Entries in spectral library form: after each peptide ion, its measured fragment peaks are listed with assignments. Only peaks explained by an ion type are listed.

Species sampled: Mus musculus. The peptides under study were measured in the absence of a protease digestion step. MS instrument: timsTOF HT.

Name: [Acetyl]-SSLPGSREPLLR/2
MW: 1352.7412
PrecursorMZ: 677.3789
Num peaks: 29
199.069 35 b2-H2O
217.079 40 b2
242.115 36 int. PGS
271.174 35 y2-NH3
288.200 35 y2
302.169 42 a3
312.154 152 b3-H2O
330.165 88 b3
398.213 36 int. PGSR
435.764 52 y7++
481.306 54 y4-NH3
498.341 999 y4
504.285 761 y9-NH3++
512.800 284 y9++
560.826 49 y10-NH3++
569.347 55 y10++
612.857 48 y11++
627.383 123 y5
668.374 614 precursor-H2O++
727.372 85 b7
828.421 260 a8
856.419 574 b8
910.518 122 y8-NH3
953.463 34 b9
1007.562 870 y9-NH3
1024.584 136 y9
1066.551 52 b10
1151.649 34 a11
1179.643 124 b11
Confidence: 99%

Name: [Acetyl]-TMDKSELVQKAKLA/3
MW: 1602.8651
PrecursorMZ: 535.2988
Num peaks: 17
328.199 493 int. QKA
379.249 461 y7++
402.270 866 y4
427.266 325 int. VQKA
456.291 366 int. QKAK
487.612 783 y13+++
529.291 388 precursor-H2O+++
530.368 684 y5
607.875 309 y11++
641.397 554 y6-NH3
658.423 999 y6
665.392 417 y12++
665.893 493 y12++ 13C
701.369 538 b12++
734.308 745 b6
757.495 497 y7
946.465 325 b8
Confidence: 99%

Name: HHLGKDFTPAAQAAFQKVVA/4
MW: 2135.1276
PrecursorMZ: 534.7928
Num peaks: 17
345.179 153 b9+++
370.197 212 b3-H2O
388.212 150 b3
404.227 140 int. FQK
468.736 395 b8++
503.296 432 int. FQKV
508.751 178 b9-NH3++
543.783 147 b10-H2O++
544.347 204 y5
552.781 999 b10++
579.291 139 b11-H2O++
588.302 693 b11++
652.332 271 b12++
687.854 505 b13++
688.342 182 b6
691.415 537 y6
918.463 185 b8-H2O
Confidence: 99%

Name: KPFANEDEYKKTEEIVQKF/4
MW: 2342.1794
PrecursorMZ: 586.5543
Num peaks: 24
294.179 428 y2
404.230 297 y3-H2O
405.211 224 y3-NH3
422.233 415 y3
444.261 315 b4
521.308 741 y4
541.279 375 b5-NH3
552.956 455 y13+++
582.054 249 precursor-H2O++++
582.299 743 precursor-NH3++++
582.548 505 precursor-NH3++++ 13C
582.795 917 precursor-NH3++++ 13C2
583.049 607 precursor-NH3++++ 13C3
608.300 426 b15+++
634.392 817 y5
687.354 492 b6
706.678 258 y17+++
739.033 999 y18+++
763.438 371 y6
790.889 302 b13++
802.370 384 b7
855.405 481 b14++
911.952 416 b15++
931.422 320 b8
Confidence: 99%